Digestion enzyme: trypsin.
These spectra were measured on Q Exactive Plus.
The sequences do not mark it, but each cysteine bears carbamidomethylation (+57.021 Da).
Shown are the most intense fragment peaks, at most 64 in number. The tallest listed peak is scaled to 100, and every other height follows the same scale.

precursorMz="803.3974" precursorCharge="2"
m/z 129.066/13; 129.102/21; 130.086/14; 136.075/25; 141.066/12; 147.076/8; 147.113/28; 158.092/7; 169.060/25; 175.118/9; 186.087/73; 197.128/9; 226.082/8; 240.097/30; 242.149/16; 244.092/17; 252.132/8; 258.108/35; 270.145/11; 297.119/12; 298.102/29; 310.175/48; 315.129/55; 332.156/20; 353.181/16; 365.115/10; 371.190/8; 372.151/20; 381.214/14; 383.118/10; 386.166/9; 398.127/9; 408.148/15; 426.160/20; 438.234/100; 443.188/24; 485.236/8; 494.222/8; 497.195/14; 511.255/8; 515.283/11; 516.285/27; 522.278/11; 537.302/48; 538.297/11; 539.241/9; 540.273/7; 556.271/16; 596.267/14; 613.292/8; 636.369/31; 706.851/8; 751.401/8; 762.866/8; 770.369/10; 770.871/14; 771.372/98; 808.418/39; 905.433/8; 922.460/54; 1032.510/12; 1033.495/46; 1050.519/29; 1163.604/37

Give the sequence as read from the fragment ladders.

For the precursor at m/z 803.3974 in charge state 2+, the neutral mass is 1604.780 Da.

Reading the y ions from the C-terminus, with water plus a proton (19.018) as the start:
y1 147.113: +128.095 = K
y2 310.175: +163.062 = Y
y3 381.214: +71.039 = A
y4 438.234: +57.020 = G
y5 537.302: +99.068 = V
y6 636.369: +99.067 = V
y7 751.401: +115.032 = D
y8 808.418: +57.017 = G
y9 922.460: +114.042 = N
y10 1050.519: +128.059 = Q
y11 1163.604: +113.085 = L/I
Final y -> MH+: 442.18 = an open gap

Here is the b series, read from the N-terminus and starting from a proton (1.007):
b2 186.087: +185.080 = maybe A + N, or G + Q; order not shown
b3 315.129: +129.042 = E
b4 443.188: +128.059 = Q
b5 556.271: +113.083 = L/I

Partial sequence: <gap 185.080>EQLQNGDVVGAYK. Read L as L or I.

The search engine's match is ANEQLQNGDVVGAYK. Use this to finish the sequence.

The gap of 185.080 is AN, calculated 185.080.
The whole peptide comes to 1604.779 Da, against 1604.780 measured.

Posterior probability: 0.99
Peak annotations:
- 438.234: y4
- 186.087: b2
- 315.129: b3
- 922.460: y9
- 310.175: y2
- 537.302: y5
- 1033.495: y10-NH3
- 808.418: y8
- 1163.604: y11
- 258.108: int. EQ
- 636.369: y6
- 240.097: int. EQ-H2O
- 298.102: b3-NH3
- 1050.519: y10
- 147.113: y1
- 169.060: b2-NH3
- 136.075: immonium Y
- 443.188: b4
- 129.102: y1-H2O
- 426.160: b4-NH3
- 372.151: int. NEQ
- 244.092: int. NE
- 353.181: int. EQL-H2O
- 556.271: b5
- 242.149: int. QL
- 130.086: y1-NH3
- 381.214: y3
- 129.066: int. GA
- 1032.510: y10-H2O
- 297.119: b3-H2O
- 539.241: b5-NH3
- 386.166: int. NGDV
- 905.433: y9-NH3
- 485.236: int. NEQL
- 226.082: int. NE-H2O
- 751.401: y7
- 371.190: int. EQL
- 158.092: a2